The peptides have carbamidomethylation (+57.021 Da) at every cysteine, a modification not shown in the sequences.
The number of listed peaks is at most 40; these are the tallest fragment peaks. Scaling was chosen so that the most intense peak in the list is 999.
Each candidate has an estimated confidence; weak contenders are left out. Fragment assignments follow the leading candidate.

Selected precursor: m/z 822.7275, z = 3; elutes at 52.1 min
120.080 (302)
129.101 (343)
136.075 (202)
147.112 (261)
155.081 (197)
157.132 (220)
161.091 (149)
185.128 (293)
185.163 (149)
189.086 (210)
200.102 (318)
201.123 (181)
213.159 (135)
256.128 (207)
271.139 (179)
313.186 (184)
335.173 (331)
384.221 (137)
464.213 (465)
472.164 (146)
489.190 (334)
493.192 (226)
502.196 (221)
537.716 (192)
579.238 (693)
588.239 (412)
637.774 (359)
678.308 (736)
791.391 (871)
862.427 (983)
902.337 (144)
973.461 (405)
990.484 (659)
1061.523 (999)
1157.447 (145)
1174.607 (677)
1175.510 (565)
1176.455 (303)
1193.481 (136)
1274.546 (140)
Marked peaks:
y1 147.112
y3 335.173
y4 464.213
y5 579.238
y6 678.308
y7 791.391
y8 862.427
y9 990.484
y10 1061.523
y11 1174.607
b2 189.086
b5 489.190
b13 1193.481
y1-H2O 129.101
y9-NH3 973.461
b5-NH3 472.164
b10-H2O 902.337
b13-NH3 1176.455
b14-H2O 1274.546
a2 161.091
internal-LA-CO 157.132
internal-LA 185.128
internal-VL-CO 185.163
internal-AQ 200.102
internal-TV 201.123
internal-VL 213.159
internal-AQA 271.139
internal-LAQ 313.186
internal-LAQA 384.221
Top hit: TSDNAGDGTTTATVLAQAIVDEGMK [99%]
Error: +0.6 ppm
Matched intensity: 78%
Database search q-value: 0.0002

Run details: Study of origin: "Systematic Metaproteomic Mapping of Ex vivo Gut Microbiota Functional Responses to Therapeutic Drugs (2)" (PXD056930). Digestion enzyme: trypsin. The instrument was Orbitrap Exploris 480, and the fragmentation method was HCD.